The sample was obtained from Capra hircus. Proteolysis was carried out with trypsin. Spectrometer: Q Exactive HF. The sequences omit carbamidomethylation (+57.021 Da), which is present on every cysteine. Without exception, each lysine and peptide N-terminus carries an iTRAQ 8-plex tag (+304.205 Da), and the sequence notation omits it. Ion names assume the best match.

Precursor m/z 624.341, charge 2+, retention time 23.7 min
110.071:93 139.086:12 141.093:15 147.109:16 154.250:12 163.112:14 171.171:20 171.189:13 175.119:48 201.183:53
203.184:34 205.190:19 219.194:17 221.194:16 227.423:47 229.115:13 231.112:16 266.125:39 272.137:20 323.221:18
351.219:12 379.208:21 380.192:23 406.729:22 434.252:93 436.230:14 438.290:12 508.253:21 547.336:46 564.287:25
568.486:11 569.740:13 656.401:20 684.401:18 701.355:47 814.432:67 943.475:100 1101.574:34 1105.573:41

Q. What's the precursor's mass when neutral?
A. 1246.667 Da, from (m/z − 1.00728) × 2.

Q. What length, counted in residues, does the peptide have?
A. Peptide length = 7 residues.

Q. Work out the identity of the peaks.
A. H immonium 110.071 | y1 175.119 | internal-HQ 266.125 | y2-17 272.137 | internal-IHQ 379.208 | b4^2+ 406.729 | b1 434.252 | y3 436.230 | b2 547.336 | y4 564.287 | a3 656.401 | b3 684.401 | y5 701.355 | y6 814.432

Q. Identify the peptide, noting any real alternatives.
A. EIHQFNR, strong

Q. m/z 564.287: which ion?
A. For m/z 564.287, the assignment is y4: the last 4 residues (QFNR), charge 1+.

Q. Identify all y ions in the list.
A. y1, y3, y4, y5 and y6.

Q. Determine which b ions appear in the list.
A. b1, b2, b3 and b4.